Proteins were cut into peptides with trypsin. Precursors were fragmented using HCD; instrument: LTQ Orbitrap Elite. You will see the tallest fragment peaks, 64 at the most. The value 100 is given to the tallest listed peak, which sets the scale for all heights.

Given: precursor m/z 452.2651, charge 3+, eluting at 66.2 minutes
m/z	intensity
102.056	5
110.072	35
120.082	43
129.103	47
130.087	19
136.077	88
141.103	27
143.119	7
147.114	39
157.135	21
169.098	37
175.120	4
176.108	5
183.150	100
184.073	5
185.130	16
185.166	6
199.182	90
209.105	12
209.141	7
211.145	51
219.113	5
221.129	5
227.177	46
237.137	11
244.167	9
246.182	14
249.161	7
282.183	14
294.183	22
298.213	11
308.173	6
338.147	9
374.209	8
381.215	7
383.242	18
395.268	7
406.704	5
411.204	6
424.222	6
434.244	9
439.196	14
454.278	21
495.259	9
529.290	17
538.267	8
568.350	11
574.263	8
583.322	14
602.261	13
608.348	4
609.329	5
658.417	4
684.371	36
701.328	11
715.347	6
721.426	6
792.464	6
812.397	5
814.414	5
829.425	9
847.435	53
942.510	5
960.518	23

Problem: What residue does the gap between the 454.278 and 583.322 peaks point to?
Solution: Gap 129.044: glutamate (E), residue mass 129.043.

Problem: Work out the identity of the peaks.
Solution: 147.114 (y1 +K); 246.182 (y2 +V); 383.242 (y3 +H); 454.278 (y4 +A); 583.322 (y5 +E); 684.371 (y6 +T); 847.435 (y7 +Y); 424.222 (y7^2); 960.518 (y8 +L); 529.290 (y9^2 +P); 227.177 (b2 +LL); 298.213 (b3 +A); 395.268 (b4 +P); 129.103 (y1-H2O); 130.087 (y1-NH3); 829.425 (y7-H2O); 942.510 (y8-H2O); 199.182 (a2); 141.103 (int(AP-CO)); 157.135 (int(LA-CO)); 169.098 (int(AP)); 183.150 (int(PL-CO)); 185.130 (int(LA)); 209.105 (int(AH)); 209.141 (int(HV-CO)); 211.145 (int(PL)); 237.137 (int(HV)); 282.183 (int(LAP)); 308.173 (int(AHV)); 338.147 (int(EAH)); 374.209 (int(PLY)); 439.196 (int(TEAH)); 102.056 (immonium E); 110.072 (immonium H); 136.077 (immonium Y)

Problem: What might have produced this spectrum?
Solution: {"LLAPLYTEAHVK": "99%"}

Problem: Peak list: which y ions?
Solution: y1, y2, y3, y4, y5, y6, y7, y8 and y9.

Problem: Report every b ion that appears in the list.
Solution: b2, b3 and b4.

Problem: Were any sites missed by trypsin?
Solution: No.

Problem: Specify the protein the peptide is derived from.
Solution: Gcn1p (GCN1, A0A1D8PIR2), residues 1057 to 1068.